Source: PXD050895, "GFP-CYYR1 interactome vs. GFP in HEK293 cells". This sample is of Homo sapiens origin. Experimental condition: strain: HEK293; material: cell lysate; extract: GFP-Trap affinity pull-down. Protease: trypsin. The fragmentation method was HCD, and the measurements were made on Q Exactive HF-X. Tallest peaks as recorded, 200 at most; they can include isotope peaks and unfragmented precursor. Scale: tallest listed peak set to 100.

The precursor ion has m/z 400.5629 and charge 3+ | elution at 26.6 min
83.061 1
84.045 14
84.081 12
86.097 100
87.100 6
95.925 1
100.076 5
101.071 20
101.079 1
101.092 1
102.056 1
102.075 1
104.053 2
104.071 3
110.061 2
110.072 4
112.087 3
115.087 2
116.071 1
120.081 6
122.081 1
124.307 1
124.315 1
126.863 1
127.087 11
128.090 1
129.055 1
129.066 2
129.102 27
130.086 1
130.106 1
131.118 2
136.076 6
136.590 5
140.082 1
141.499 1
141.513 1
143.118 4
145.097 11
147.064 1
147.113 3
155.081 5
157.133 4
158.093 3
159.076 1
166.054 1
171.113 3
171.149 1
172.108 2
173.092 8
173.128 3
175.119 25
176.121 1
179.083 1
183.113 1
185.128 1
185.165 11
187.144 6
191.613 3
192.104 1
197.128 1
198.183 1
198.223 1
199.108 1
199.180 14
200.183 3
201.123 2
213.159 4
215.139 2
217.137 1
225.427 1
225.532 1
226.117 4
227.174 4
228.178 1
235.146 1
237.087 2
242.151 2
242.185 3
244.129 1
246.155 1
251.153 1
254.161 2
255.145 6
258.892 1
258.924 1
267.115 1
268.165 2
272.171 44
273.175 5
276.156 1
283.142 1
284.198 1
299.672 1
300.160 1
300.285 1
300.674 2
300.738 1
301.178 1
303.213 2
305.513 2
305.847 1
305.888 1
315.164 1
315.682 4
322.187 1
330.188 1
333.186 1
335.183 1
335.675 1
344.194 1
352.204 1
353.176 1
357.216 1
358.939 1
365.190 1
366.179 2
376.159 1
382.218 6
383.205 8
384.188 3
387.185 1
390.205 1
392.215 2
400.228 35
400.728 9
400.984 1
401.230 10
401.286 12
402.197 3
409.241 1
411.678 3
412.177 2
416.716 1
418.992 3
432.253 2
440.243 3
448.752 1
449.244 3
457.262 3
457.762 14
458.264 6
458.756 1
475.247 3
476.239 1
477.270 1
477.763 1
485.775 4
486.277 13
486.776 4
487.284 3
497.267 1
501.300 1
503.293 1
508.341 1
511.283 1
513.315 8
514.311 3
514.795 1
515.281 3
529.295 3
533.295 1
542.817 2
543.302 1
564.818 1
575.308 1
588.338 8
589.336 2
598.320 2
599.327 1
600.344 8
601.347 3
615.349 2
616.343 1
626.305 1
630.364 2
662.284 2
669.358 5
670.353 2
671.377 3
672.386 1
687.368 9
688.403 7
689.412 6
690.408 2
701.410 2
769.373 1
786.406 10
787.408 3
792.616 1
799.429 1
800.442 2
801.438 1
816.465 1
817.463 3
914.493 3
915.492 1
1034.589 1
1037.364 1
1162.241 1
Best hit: ATIKDASLQPR (very high)
Mods: none
Elemental formula: C51H90N16O17
Precursor error: -0.1 ppm
Matched intensity: 52%
Bond coverage: 10 of 10
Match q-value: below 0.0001
Taxon: Homo sapiens
Fragment ions: 175.119 y1, 272.171 y2, 136.590 y2++, 513.315 y4, 671.377 y6, 786.406 y7, 914.493 y8, 457.762 y8++, 564.818 y10++, 173.092 b2, 529.295 b5, 600.344 b6, 300.674 b6++, 687.368 b7, 800.442 b8, 158.093 y1-NH3, 254.161 y2-H2O, 255.145 y2-NH3, 382.218 y3-H2O, 383.205 y3-NH3, 192.104 y3-NH3++, 769.373 y7-NH3, 448.752 y8-H2O++, 449.244 y8-NH3++, 155.081 b2-H2O, 268.165 b3-H2O, 511.283 b5-H2O, 669.358 b7-H2O, 670.353 b7-NH3, 335.183 b7-H2O++, 335.675 b7-NH3++, 392.215 b8-NH3++, 145.097 a2, 501.300 a5, 159.076 internal-AS, 173.128 internal-SL-CO, 183.113 internal-SL-H2O, 187.144 internal-TI-CO, 197.128 internal-TI-H2O, 201.123 internal-SL, 215.139 internal-TI, 226.117 internal-QP, 242.151 internal-LQ, 242.185 internal-IK, 244.129 internal-KD, 315.164 internal-KDA, 357.216 internal-IKD, 387.185 internal-DASL, 402.197 internal-KDAS, 458.264 internal-TIKD, 84.045 immonium Q-NH3, 84.081 immonium K-NH3, 86.097 immonium L/I, 101.071 immonium Q, 112.087 immonium R-NH3, 87.100 immonium L/I isotope, 176.121 y1 isotope, 273.175 y2 isotope, 301.178 b6++ isotope, 601.347 b6 isotope, 672.386 y6 isotope, 787.408 y7 isotope, 915.492 y8 isotope